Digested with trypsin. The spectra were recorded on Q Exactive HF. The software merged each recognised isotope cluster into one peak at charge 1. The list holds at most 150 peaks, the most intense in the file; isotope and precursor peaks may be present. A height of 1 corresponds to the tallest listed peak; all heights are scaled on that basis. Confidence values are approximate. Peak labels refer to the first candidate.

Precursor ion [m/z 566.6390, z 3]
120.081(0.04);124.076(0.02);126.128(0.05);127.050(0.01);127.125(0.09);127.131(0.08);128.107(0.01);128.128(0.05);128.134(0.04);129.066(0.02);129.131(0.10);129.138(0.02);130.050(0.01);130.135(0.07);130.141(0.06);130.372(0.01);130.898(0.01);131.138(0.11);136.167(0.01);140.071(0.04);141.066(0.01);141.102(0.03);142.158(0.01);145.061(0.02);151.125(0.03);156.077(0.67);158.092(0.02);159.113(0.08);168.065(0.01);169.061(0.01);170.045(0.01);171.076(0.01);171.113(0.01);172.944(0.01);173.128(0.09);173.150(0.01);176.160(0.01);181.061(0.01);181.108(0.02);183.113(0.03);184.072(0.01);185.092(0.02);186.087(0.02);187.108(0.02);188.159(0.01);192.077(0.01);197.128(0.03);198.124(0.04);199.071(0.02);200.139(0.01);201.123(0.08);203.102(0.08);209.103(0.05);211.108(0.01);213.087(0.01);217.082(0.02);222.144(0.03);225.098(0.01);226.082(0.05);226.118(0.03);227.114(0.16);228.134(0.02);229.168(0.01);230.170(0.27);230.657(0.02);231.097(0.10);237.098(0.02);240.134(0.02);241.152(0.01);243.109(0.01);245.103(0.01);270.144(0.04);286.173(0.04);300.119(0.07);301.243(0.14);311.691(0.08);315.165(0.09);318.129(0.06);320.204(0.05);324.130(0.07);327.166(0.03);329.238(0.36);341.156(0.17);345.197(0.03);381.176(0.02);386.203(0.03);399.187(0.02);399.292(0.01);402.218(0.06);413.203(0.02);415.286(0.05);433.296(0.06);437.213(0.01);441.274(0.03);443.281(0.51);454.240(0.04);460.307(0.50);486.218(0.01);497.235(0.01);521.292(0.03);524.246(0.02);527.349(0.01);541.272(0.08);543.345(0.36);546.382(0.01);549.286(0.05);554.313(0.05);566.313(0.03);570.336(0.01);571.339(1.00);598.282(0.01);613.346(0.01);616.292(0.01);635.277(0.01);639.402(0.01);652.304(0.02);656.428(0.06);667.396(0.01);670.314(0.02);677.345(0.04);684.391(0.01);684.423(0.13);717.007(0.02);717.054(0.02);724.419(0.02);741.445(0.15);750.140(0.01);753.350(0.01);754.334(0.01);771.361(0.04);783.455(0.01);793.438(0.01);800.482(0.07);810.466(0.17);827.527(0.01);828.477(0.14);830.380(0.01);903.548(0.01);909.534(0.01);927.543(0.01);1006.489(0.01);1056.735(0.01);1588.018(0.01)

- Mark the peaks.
  156.077,y1
227.114,y2
341.156,y3
454.240,y4
541.272,y5
670.314,y6
771.361,y7
329.238,b1
443.281,b2
571.339,b3
684.423,b4
741.445,b5
828.477,b6
927.543,b7
209.103,y2-H2O
324.130,y3-NH3
437.213,y4-NH3
524.246,y5-NH3
652.304,y6-H2O
753.350,y7-H2O
754.334,y7-NH3
554.313,b3-NH3
667.396,b4-NH3
724.419,b5-NH3
810.466,b6-H2O
909.534,b7-H2O
301.243,a1
415.286,a2
543.345,a3
656.428,a4
800.482,a6
127.050,int GS-H2O
145.061,int GS
158.092,int NA-CO
159.113,int SV-CO
171.113,int IG
173.128,int VT-CO
183.113,int VT-H2O
186.087,int NA
187.108,int SV
199.071,int ES-H2O
200.139,int IN-CO
201.123,int VT
203.102,int TE-CO
213.087,int TE-H2O
217.082,int ES
228.134,int IN
231.097,int TE
243.109,int NQ
300.119,int TES-H2O
315.165,int SIN
318.129,int TES
386.203,int QIGS
230.170,cleaved tag
126.128,reporter ion
127.125,reporter ion
127.131,reporter ion
128.128,reporter ion
128.134,reporter ion
129.131,reporter ion
129.138,reporter ion
130.135,reporter ion
130.141,reporter ion
131.138,reporter ion

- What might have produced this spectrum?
  [TMT6plex]-VNQIGSVTESINAH
Estimated confidence: firm, 99%
Alternatives: none found

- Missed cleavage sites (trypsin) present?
  Missed cleavages: none.

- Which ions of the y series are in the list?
  y1, y2, y3, y4, y5, y6 and y7.

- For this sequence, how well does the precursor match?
  Theoretical m/z 566.6388; mass error +0.3 ppm.

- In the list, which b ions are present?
  b1, b2, b3, b4, b5, b6 and b7.